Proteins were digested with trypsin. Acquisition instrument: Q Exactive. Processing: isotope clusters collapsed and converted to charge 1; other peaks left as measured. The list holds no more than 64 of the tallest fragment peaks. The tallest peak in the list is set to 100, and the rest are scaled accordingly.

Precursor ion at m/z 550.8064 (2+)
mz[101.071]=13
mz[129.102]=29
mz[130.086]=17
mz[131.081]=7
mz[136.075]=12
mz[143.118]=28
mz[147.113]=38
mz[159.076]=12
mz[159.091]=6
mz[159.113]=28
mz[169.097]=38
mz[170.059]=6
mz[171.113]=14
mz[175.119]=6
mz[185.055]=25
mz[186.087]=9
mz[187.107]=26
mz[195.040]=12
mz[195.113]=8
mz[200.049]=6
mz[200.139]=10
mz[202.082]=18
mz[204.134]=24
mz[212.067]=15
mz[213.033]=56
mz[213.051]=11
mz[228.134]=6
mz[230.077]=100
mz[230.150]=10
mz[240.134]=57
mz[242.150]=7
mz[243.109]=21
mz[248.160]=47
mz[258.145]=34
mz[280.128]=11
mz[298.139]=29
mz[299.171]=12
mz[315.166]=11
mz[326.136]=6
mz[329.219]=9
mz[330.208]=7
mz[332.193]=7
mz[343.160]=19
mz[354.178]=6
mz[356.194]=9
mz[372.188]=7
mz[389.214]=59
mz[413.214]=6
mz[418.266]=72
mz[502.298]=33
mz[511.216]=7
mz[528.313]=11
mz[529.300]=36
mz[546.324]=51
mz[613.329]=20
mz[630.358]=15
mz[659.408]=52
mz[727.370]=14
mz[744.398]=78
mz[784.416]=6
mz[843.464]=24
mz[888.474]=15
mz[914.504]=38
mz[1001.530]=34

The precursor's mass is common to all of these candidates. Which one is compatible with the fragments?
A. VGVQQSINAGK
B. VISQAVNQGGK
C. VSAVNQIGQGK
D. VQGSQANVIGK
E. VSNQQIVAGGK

Choice C (VSAVNQIGQGK). b and y ions with a match: 5 for A, 4 for B, 12 for C, 5 for D and 6 for E.

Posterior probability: 0.99
Ions assigned:
Q immonium 101.071
y1-H2O 129.102
y1-NH3 130.086
int. SA-CO 131.081
int. AV-CO 143.118
y1 147.113
int. SA 159.076
a2 159.113
b2-H2O 169.097
int. AV 171.113
int. GQ 186.087
b2 187.107
y2 204.134
a3 230.150
b3-H2O 240.134
int. QI 242.150
int. NQ 243.109
b3 258.145
int. QIG 299.171
y3-NH3 315.166
y3 332.193
int. NQI 356.194
y4-NH3 372.188
y4 389.214
int. AVNQ 413.214
y5 502.298
y6-NH3 613.329
y6 630.358
y7-NH3 727.370
y7 744.398
y8 843.464
y9 914.504
y10 1001.530